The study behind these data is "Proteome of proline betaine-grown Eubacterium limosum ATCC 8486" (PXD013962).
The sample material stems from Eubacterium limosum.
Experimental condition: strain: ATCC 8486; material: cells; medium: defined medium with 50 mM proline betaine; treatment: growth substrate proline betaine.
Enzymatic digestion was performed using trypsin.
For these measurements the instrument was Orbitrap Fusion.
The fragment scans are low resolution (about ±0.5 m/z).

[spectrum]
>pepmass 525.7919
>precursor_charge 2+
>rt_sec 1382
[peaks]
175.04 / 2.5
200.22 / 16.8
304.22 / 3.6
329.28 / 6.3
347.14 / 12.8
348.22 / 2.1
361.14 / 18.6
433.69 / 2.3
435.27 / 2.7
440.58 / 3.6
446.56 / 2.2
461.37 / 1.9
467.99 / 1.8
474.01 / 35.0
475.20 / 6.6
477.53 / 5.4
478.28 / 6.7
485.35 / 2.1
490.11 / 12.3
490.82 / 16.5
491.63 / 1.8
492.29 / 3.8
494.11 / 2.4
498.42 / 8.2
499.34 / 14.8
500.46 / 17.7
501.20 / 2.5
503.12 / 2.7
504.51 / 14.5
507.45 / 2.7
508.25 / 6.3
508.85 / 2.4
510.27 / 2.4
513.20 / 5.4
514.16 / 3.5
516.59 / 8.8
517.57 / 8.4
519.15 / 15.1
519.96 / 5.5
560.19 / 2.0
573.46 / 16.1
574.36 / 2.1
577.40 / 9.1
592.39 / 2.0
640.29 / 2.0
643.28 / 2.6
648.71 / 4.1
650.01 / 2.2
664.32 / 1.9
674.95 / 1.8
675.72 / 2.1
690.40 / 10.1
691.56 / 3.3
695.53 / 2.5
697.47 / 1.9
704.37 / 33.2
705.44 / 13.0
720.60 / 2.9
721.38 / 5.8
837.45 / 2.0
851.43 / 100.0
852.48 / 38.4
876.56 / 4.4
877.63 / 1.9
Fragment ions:
- 175.04: y1 +R
- 304.22: y2 +E
- 361.14: y3 +G
- 474.01: y4 +I
- 573.46: y5 +V
- 704.37: y6 +M
- 851.43: y7 +F
- 200.22: b2 +AK
- 347.14: b3 +F
- 478.28: b4 +M
- 577.40: b5 +V
- 690.40: b6 +I
- 876.56: b8 +GE
- 329.28: b3-H2O
- 516.59: p-H2O²⁺
- 475.20: y4 iso1
- 574.36: y5 iso1
- 691.56: b6 iso1
- 705.44: y6 iso1
- 852.48: y7 iso1
- 877.63: b8 iso1
Ranking:
* AKFMVIGER | firm
Calculated monoisotopic mass: 1049.5692 Da
Organism: Eubacterium limosum